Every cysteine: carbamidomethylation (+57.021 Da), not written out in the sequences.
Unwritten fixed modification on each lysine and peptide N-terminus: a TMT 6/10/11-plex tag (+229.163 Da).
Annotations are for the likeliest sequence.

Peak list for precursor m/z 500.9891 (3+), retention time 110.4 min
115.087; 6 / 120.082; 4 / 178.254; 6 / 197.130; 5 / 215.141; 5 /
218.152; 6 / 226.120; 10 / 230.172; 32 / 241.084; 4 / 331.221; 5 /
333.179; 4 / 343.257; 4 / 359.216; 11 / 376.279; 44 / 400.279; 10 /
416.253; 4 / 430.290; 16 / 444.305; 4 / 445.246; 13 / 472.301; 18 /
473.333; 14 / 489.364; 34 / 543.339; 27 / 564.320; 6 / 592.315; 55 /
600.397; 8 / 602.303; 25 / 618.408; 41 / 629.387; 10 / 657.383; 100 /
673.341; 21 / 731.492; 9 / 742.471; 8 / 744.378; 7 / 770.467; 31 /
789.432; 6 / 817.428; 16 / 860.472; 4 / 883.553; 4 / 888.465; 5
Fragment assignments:
657.38  b4
376.28  y1
618.41  y3
489.36  y2
230.17  intact tag
770.47  b5
543.34  b3
472.30  b2
359.22  b1
629.39  a4
731.49  y4
600.40  y3-H2O
742.47  a5
331.22  a1
883.55  b6
444.31  a2
Leading candidate: ELANLLEIK (99%)
Error: +8.4 ppm
Share of listed intensity explained: 60%
Cleavages seen: 8 of 8
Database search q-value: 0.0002
Organism: Desulfitobacterium hafniense
Observed mass: 1499.945 Da
Residues whose order the peaks leave open: none

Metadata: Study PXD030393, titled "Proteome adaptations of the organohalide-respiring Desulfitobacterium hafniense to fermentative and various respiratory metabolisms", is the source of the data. The origin of the sample is Desulfitobacterium hafniense DCB-2. The sample: strain: DCB-2; material: cells; extract: OFF-Gel peptide fraction; fraction: 02. For digestion, trypsin was used. MS instrument: Orbitrap Fusion Lumos | fragmentation: HCD.